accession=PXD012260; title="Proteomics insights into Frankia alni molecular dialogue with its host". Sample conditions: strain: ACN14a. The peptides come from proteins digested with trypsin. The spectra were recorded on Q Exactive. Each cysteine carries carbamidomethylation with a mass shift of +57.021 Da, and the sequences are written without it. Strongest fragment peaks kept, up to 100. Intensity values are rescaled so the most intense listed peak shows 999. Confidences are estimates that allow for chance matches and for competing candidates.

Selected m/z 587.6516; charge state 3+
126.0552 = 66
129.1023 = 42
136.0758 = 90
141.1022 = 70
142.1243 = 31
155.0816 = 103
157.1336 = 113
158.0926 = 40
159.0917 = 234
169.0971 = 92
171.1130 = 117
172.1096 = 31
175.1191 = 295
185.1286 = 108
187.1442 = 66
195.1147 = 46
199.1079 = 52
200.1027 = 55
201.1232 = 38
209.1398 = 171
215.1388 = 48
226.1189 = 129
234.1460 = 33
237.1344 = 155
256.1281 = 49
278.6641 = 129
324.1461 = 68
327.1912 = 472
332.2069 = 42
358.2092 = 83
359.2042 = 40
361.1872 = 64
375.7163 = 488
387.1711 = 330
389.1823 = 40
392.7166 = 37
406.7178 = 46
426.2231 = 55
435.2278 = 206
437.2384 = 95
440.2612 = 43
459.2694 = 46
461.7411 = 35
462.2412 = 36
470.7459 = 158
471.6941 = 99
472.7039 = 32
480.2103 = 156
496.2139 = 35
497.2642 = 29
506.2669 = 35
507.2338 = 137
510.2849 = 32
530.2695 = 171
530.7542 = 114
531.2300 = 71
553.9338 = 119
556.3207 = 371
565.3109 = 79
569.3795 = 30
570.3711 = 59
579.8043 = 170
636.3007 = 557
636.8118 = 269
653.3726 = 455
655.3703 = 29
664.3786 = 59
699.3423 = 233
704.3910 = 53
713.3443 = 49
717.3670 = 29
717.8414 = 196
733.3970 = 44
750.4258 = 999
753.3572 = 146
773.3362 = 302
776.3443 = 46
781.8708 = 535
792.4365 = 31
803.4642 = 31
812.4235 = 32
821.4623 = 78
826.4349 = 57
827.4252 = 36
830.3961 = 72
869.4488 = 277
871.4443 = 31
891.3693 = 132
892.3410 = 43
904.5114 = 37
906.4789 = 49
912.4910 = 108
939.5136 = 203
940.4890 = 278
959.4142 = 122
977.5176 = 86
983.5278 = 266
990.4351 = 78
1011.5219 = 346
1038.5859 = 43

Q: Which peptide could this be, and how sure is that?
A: TTRPAGDLGAAPPPAAAAR (firm)

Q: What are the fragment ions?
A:
mz,ion
141.1022,int. PA-CO
158.0926,y1-NH3
169.0971,int. PA
171.1130,int. LG
175.1191,y1
195.1147,int. PP
200.1027,int. GAA
226.1189,int. PAG
278.6641,y6++
327.1912,y7++
359.2042,b3
375.7163,y8++
406.7178,b8++
426.2231,b9-H2O++
435.2278,b9++
459.2694,y5
461.7411,b10-H2O++
462.2412,b10-H2O++ isotope
470.7459,b10++
497.2642,b11-H2O++
506.2669,b11++
556.3207,y6
653.3726,y7
699.3423,b7
733.3970,y8-NH3
750.4258,y8
812.4235,b8
821.4623,y9
869.4488,b9
912.4910,a10
940.4890,b10
983.5278,a11
1011.5219,b11
Likely co-fragmented peptide: HVLLATGSYSK, charge 2, m/z 588.33; its peaks: y2 234.1460, b2 237.1344, y7 713.3443, y8 826.4349, y9 939.5136, y10 1038.5859